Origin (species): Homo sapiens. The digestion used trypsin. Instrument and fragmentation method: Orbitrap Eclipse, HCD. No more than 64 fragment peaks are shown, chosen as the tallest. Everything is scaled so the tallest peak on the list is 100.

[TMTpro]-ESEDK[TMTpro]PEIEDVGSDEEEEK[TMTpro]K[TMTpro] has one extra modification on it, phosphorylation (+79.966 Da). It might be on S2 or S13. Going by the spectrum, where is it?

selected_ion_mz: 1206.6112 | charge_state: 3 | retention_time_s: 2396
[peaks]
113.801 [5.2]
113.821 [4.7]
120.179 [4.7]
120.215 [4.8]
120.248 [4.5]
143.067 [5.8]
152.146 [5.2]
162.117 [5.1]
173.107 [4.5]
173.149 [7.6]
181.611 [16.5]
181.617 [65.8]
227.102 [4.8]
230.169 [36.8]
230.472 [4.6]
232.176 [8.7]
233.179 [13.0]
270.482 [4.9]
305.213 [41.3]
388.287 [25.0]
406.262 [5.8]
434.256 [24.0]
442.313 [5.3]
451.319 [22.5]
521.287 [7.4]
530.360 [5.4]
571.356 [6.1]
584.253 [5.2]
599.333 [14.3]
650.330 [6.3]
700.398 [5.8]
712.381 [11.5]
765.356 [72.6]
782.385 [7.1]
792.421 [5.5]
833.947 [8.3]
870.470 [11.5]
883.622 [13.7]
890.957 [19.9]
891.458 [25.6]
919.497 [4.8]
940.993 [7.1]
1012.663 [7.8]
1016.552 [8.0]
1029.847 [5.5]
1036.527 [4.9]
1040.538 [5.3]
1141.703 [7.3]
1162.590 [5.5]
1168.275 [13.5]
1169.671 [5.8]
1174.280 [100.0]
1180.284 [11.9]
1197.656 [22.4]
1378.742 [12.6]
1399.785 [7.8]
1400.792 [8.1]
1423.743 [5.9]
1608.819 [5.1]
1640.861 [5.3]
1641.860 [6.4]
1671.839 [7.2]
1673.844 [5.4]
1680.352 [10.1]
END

The signal assigned to b4 at 765.356, b10^2+ at 890.957 and b5 at 1197.656 is compatible with S13 and not with S2. The answer is S13, corresponding to [TMTpro]-ESEDK[TMTpro]PEIEDVGS[Phospho]DEEEEK[TMTpro]K[TMTpro].

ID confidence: 99%
Ion assignments: 305.213 = cleaved tag, 406.262 = a1, 434.256 = b1, 442.313 = y2^2+, 451.319 = y1, 521.287 = b2, 571.356 = y4^2+, 584.253 = internal PEIED, 599.333 = b5^2+, 650.330 = b3, 700.398 = y6^2+, 712.381 = b7^2+, 765.356 = b4, 792.421 = y8-H3PO4^2+, 870.470 = y10-H3PO4^2+, 883.622 = y2, 890.957 = b10^2+, 891.458 = b10^2+ M+1, 1012.663 = y3, 1141.703 = y4, 1197.656 = b5, 1399.785 = y6, 1400.792 = y6 M+1, 1423.743 = b7, 1640.861 = y9-H3PO4, 1641.860 = y9-H3PO4 M+1